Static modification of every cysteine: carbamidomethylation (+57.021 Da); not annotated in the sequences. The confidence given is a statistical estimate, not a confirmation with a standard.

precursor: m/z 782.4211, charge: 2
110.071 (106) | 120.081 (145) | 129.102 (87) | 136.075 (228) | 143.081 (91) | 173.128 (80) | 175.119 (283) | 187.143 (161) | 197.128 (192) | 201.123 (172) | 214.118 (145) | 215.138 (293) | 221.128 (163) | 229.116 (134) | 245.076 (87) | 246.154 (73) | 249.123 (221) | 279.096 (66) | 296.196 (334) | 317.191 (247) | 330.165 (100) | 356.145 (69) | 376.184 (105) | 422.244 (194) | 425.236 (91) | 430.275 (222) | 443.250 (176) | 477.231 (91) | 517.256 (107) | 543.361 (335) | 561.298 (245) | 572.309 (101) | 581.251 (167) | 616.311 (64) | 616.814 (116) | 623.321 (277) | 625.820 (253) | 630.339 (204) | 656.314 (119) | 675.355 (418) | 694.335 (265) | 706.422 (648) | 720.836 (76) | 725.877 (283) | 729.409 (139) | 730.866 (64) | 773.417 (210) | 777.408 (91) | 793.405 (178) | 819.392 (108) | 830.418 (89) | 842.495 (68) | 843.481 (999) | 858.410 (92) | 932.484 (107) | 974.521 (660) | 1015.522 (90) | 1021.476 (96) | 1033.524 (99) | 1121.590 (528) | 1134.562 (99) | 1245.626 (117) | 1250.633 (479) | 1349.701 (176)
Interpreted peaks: 110.07 [imm. H], 120.08 [imm. F], 136.08 [imm. Y], 143.08 [int(AA)], 173.13 [int(TV-28)], 175.12 [y1], 187.14 [a2], 197.13 [b2-18], 201.12 [int(TV)], 215.14 [b2], 229.12 [int(VE)], 246.15 [y2], 296.20 [b3-18], 317.19 [y3], 330.17 [int(TVE)], 376.18 [int(VEF)], 422.24 [y7^2], 425.24 [b4-18], 430.28 [y4], 443.25 [b4], 477.23 [int(TVEF)], 543.36 [y5], 561.30 [y9^2], 572.31 [b5-18], 616.81 [y10-18^2], 625.82 [y10^2], 675.36 [y11^2], 706.42 [y6], 725.88 [y12^2], 773.42 [precursor-18^2], 830.42 [a7], 843.48 [y7], 858.41 [b7], 974.52 [y8], 1021.48 [b8], 1121.59 [y9], 1134.56 [b9], 1250.63 [y10], 1349.70 [y11]
Proposed peptide: LTVEFMHYIIAAR
Conf.: 99%
Mods: none | Chemical formula: C73H114N18O18S | Precursor mass error: -0.2 ppm | Matched intensity: 75% | Bonds covered: 12 of 12 | From protein: Pescadillo homolog (PES1, O00541) | Species: Homo sapiens | Neutral mass: 1562.828 Da

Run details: Source organism: Homo sapiens. Proteolysis: trypsin. Precursor fragmentation: HCD.